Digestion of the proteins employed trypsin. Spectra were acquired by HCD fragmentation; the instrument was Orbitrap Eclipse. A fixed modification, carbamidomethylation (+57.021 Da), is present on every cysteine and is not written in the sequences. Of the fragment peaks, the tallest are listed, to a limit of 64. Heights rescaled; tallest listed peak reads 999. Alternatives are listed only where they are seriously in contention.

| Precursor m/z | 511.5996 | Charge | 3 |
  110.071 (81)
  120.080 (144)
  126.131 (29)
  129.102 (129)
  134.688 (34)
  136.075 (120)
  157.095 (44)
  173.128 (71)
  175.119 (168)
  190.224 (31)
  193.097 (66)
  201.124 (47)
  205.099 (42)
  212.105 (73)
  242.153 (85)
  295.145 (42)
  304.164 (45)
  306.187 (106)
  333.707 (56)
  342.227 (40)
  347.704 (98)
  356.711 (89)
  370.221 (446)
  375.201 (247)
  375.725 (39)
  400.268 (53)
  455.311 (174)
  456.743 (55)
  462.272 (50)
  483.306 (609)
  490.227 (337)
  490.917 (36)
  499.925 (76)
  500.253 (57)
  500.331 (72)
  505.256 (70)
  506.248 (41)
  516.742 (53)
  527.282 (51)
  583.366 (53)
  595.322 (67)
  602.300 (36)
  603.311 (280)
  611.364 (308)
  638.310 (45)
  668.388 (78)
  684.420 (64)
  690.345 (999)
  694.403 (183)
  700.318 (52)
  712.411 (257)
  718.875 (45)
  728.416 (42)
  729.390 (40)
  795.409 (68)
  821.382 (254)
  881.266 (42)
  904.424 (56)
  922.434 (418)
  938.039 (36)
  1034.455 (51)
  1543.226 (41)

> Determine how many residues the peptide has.
Length: 14 residues.

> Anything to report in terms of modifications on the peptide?
Nope.

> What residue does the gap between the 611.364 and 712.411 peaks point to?
Gap of 101.047 observed, consistent with residue mass 101.048 for threonine (T).

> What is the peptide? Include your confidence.
RAAAIQTMSLDAER
Match probability: 0.99

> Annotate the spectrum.
175.12 y1; 304.16 y2; 375.20 y3; 490.23 y4; 603.31 y5; 690.35 y6; 821.38 y7; 922.43 y8; 370.22 b4; 483.31 b5; 242.15 b5^2+; 611.36 b6; 306.19 b6^2+; 712.41 b7; 356.71 b7^2+; 904.42 y8-H2O; 516.74 y9-H2O^2+; 694.40 b7-H2O; 347.70 b7-H2O^2+; 456.74 b9-H2O^2+; 342.23 a4; 455.31 a5; 583.37 a6; 684.42 a7; 173.13 int(SL-CO); 201.12 int(SL)

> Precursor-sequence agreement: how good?
A theoretical m/z of 511.5998 puts the error at -0.5 ppm.

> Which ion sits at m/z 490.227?
The annotation at m/z 490.227 is y4, which stands for the last 4 residues (DAER), charge 1+.

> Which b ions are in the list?
b4, b5, b6 and b7.